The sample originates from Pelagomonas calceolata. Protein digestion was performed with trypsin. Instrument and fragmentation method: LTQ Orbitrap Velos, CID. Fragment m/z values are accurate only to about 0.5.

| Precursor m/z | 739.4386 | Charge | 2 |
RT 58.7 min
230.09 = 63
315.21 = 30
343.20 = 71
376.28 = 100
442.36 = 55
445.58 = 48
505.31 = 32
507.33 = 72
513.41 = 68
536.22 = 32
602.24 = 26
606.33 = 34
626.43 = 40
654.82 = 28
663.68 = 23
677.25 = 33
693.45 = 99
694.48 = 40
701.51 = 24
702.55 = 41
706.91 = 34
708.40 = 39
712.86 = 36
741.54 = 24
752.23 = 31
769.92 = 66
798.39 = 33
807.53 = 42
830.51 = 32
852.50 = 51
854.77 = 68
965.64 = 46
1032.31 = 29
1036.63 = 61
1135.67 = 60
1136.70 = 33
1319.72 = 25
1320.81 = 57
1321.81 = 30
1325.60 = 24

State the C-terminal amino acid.
Lysine, i.e. K.

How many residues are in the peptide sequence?
Residue count: 9.

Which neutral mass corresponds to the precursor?
The value is 1476.863 Da, the product of (m/z − 1.00728) and 2.

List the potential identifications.
- [TMT6plex]-IVALDMTEK[TMT6plex] (99%)

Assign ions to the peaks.
- 315.21: a1
- 343.20: b1
- 376.28: y1
- 442.36: b2
- 505.31: y2
- 513.41: b3
- 606.33: y3
- 626.43: b4
- 741.54: b5
- 852.50: y5
- 965.64: y6
- 1036.63: y7
- 1135.67: y8
- 1136.70: y8 M+1

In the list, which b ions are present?
b1, b2, b3, b4 and b5.

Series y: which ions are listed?
y1, y2, y3, y5, y6, y7 and y8.

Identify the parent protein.
non-specific serine/threonine protein kinase (PCAL00307_LOCUS13954, A0A7S3ZZ19), residues 46 to 54; the same sequence is also encoded elsewhere (other genes: 1).

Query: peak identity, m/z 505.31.
Ion: y2. m/z: 505.31. Corresponds to the last 2 residues (EK), charge 1+.